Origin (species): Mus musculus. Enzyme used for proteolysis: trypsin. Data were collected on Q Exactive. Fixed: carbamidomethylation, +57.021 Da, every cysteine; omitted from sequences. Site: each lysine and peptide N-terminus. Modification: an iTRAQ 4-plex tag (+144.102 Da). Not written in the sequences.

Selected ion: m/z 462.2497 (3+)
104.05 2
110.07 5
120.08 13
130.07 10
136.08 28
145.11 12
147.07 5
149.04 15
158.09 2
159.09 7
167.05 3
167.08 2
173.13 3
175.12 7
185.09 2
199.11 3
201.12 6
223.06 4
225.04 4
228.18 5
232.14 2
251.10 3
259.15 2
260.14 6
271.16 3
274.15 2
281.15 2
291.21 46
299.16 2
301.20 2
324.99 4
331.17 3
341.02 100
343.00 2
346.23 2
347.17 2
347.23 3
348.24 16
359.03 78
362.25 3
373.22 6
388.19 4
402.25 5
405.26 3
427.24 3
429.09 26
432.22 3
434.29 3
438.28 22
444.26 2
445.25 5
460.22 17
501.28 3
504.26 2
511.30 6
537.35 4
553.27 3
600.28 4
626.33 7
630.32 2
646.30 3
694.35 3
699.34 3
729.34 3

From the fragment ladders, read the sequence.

The precursor ion at m/z 462.2497 carries charge 3+, so its neutral mass is 1383.727 Da.

y series, C-terminal end first, starting from the mass of water plus a proton (19.018):
y1 291.21: +272.19 = K(+144.10)
y2 438.28: +147.07 = F
y3 537.35: +99.07 = V
Intact peptide (MH+) less the final y ion: 847.38 = a gap that this step does not resolve

b series | from N-terminus | start H+ (1.007):
b1 260.14: +259.13 = D with the terminal +144.10
b2 331.17: +71.03 = A
b3 460.22: +129.05 = E
b4 646.30: +186.08 = W

Given the precursor mass, the b ion at 646.30 and the y ion at 537.35 break bonds that are 202.09 apart: possibly A + M, or T + T (order not shown)

These steps get as far as DAEW<202.09>VFK, leaving the gaps open.

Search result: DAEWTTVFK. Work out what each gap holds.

202.09: TT, 202.095 by calculation
Calculated mass 1383.728 Da; observed 1383.727 Da.

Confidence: 99%
Ion assignments: 120.08 -> immonium F | 145.11 -> whole tag | 159.09 -> immonium W | 232.14 -> a1 | 260.14 -> b1 | 291.21 -> y1 | 331.17 -> b2 | 432.22 -> a3 | 438.28 -> y2 | 460.22 -> b3 | 537.35 -> y3 | 646.30 -> b4 | 729.34 -> b5-H2O